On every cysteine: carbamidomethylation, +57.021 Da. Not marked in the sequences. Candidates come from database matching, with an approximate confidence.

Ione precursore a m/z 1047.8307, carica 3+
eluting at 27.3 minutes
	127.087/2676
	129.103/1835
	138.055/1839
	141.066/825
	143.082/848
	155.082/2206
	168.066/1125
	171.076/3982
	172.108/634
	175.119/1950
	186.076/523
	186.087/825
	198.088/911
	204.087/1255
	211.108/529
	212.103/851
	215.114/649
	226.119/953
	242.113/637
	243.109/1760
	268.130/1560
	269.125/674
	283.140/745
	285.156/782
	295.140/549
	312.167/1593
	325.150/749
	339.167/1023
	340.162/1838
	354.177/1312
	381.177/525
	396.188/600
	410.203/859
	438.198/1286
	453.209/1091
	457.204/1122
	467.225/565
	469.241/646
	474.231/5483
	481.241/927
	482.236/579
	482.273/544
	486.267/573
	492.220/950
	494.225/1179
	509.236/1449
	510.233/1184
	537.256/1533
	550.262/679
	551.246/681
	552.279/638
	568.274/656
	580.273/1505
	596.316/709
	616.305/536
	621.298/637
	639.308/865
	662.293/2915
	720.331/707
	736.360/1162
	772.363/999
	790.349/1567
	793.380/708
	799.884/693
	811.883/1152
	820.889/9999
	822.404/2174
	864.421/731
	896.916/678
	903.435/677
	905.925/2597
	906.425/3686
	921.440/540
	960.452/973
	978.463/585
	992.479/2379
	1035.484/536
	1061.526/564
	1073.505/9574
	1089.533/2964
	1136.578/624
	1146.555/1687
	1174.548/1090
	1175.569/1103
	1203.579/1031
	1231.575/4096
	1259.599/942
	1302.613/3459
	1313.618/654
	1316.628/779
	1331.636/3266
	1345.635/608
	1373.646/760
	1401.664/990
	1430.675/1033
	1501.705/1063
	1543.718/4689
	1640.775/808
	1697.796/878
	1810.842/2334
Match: GGAGPP(+15.99)GPEGGKGPAGAP(+15.99)GPP(+15.99)GAAGTP(+15.99)GLQGMP(+15.99)GER (confidence 0.75); else other (confidence 0.25)
Peak identities: 820.889 = y17(2+), 1073.505 = y10, 474.231 = y4, 1543.718 = y16, 1231.575 = y12, 171.076 = int(P(+15.99)G), 906.425 = y19(2+) iso1, 1302.613 = y13, 1331.636 = b17, 662.293 = y6, 127.087 = int(GP-CO), 905.925 = y19(2+), 1810.842 = y19, 155.082 = int(GP), 175.119 = y1, 340.162 = b5, 243.109 = b4, 1146.555 = y25(2+), 312.167 = a5, 790.349 = y7, 268.130 = int(GPP(+15.99)), 537.256 = y10(2+), 509.236 = b13-H2O(2+), 438.198 = int(P(+15.99)GPP(+15.99)G), 510.233 = b7, 494.225 = int(PP(+15.99)GPE), 811.883 = y17-H2O(2+), 457.204 = y4-NH3, 453.209 = b6, 1174.548 = y11, 1501.705 = b19, 1430.675 = y15, 1203.579 = b15, 339.167 = int(AGPP(+15.99)), 772.363 = y16(2+), 1401.664 = y31(2+), 960.452 = y9, 226.119 = int(AGP), 492.220 = b7-H2O, 1697.796 = y18, 410.203 = int(PAGAP(+15.99)), 143.082 = int(AA), 186.087 = b3, 1640.775 = y17, 1316.628 = y29(2+), 1373.646 = y14, 325.150 = int(GPP(+15.99)G), 283.140 = int(GAGP), 799.884 = b20(2+), 551.246 = int(PP(+15.99)GPEG), 896.916 = y19-H2O(2+), 903.435 = y8, 1313.618 = b17-H2O, 215.114 = a4, 469.241 = int(PEGGK), 242.113 = int(GAP(+15.99)), 978.463 = b12, 482.236 = a7, 467.225 = int(PAGAP(+15.99)G), 1035.484 = b13, 211.108 = int(PP(+15.99)), 381.177 = int(P(+15.99)GPP(+15.99))

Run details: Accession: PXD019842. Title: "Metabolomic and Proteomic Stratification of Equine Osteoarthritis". The sample originates from Equus caballus. Sample conditions: material: synovial fluid; extract: native (no depletion). Proteins were digested with trypsin. Spectra were acquired on Q Exactive.